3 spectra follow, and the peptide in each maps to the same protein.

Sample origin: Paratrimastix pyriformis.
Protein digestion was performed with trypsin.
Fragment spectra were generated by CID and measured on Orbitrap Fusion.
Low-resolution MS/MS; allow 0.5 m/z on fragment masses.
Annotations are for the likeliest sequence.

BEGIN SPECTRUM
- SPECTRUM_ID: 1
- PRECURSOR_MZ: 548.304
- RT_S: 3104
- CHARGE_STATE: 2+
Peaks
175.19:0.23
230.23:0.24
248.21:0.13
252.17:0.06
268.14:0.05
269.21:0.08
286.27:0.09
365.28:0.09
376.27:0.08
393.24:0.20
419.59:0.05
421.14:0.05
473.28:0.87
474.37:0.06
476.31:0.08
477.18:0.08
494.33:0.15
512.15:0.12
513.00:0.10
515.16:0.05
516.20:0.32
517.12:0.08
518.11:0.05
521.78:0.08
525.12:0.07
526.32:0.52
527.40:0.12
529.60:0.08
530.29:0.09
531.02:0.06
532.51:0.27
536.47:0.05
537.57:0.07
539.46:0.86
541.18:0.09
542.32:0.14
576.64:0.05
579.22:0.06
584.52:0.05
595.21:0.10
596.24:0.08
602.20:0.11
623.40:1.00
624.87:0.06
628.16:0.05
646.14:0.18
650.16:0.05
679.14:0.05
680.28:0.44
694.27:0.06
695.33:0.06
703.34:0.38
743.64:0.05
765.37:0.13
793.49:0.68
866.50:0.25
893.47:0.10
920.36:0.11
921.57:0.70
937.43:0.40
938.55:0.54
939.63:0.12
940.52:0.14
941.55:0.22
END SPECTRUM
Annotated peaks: 175.19 [y1]; 286.27 [y2-NH3]; 365.28 [a1]; 393.24 [b1]; 473.28 [y4]; 474.37 [y4 isotope]; 476.31 [b2-H2O]; 494.33 [b2]; 539.46 [precursor-H2O 2+]; 623.40 [b3]; 680.28 [b4]; 703.34 [y6]; 793.49 [b5]; 921.57 [b6]
Call: [TMT6plex]-YTEGLQR
Est. probability: 99%

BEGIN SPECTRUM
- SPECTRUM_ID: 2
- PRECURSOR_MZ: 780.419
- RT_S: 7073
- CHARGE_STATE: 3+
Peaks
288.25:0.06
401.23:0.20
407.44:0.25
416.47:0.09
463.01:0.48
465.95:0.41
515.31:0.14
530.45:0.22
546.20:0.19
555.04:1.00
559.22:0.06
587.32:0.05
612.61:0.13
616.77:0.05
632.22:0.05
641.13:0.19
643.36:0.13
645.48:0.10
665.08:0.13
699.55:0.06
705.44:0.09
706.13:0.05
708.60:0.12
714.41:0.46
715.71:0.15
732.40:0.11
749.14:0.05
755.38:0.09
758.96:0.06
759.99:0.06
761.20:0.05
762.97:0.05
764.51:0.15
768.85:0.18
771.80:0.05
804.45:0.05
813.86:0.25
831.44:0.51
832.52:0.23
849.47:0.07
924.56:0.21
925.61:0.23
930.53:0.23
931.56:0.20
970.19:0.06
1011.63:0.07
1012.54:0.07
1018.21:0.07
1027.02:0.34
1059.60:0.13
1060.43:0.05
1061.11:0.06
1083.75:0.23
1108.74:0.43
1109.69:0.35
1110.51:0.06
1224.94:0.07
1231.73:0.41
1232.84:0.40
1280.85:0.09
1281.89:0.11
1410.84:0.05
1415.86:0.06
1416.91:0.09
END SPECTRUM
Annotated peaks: 288.25 [y2]; 401.23 [y3]; 416.47 [b7 2+]; 463.01 [y8 2+]; 465.95 [b8 2+]; 515.31 [y4]; 530.45 [b9 2+]; 555.04 [y10 2+]; 612.61 [y11 2+]; 616.77 [b11 2+]; 641.13 [y12 2+]; 643.36 [y5]; 645.48 [b5]; 665.08 [b12 2+]; 699.55 [b13-H2O 2+]; 705.44 [y13 2+]; 708.60 [b13 2+]; 714.41 [y6]; 732.40 [b6]; 755.38 [y14 2+]; 813.86 [b15 2+]; 831.44 [b7]; 832.52 [b7 isotope]; 924.56 [y8]; 930.53 [b8]; 970.19 [b18 2+]; 1011.63 [y9]; 1027.02 [b19 2+]; 1059.60 [b9]; 1060.43 [b9 isotope]; 1108.74 [y10]; 1109.69 [y10 isotope]; 1231.73 [b11]; 1232.84 [b11 isotope]; 1415.86 [b13]
Call: [TMT6plex]-TGADASVVEGDPSPIAQNLLR
Est. probability: 99%

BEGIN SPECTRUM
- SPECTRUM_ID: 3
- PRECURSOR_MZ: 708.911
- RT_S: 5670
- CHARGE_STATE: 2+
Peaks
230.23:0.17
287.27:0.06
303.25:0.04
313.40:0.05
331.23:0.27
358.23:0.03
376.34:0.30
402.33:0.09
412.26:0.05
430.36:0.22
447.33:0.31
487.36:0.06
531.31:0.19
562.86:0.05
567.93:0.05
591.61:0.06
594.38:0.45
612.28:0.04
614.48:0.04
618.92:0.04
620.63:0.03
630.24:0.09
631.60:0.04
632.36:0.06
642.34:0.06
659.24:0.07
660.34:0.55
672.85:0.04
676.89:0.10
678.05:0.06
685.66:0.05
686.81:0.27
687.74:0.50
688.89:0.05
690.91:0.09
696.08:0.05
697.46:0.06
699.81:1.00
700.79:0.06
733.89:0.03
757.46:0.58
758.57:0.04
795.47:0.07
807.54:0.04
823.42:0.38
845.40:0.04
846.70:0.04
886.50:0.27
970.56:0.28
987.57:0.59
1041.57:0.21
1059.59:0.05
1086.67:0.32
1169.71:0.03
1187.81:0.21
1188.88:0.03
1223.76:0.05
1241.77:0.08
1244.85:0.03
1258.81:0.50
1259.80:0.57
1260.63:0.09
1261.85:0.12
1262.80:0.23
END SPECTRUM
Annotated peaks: 303.25 [a1]; 331.23 [b1]; 358.23 [y1-H2O]; 376.34 [y1]; 402.33 [a2]; 412.26 [b2-H2O]; 430.36 [b2]; 447.33 [y2]; 531.31 [b3]; 594.38 [y3]; 632.36 [a4]; 642.34 [b4-H2O]; 660.34 [b4]; 699.81 [precursor-H2O 2+]; 757.46 [y4]; 758.57 [y4 isotope]; 795.47 [a5]; 823.42 [b5]; 886.50 [y5]; 970.56 [b6]; 987.57 [y6]; 1041.57 [b7]; 1086.67 [y7]
Call: [TMT6plex]-TVTEYFAK[TMT6plex]
Est. probability: 99%

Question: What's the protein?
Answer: Cation channel family protein (PAPYR_841, A0ABQ8UZM6).